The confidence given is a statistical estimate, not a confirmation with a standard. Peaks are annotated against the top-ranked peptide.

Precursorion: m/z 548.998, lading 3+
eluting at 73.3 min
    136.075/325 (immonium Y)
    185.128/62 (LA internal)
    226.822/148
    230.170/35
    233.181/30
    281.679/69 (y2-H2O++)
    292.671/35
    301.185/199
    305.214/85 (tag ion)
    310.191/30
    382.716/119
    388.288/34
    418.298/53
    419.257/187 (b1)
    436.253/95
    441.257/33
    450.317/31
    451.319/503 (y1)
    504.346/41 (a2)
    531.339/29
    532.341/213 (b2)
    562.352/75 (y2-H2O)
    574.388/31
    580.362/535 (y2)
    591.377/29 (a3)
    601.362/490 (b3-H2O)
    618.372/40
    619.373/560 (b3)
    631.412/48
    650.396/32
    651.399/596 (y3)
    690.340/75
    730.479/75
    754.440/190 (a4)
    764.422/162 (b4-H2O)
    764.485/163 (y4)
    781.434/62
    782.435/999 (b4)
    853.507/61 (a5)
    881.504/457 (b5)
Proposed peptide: [TMTpro]-NLSYVLAEK[TMTpro] (0.99)
Matched intensity: 82%; Bonds covered: 8 of 8; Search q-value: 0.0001; Order not fixed by the main ion series: none

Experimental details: Proteins were digested with trypsin. Data were collected on Orbitrap Fusion Lumos.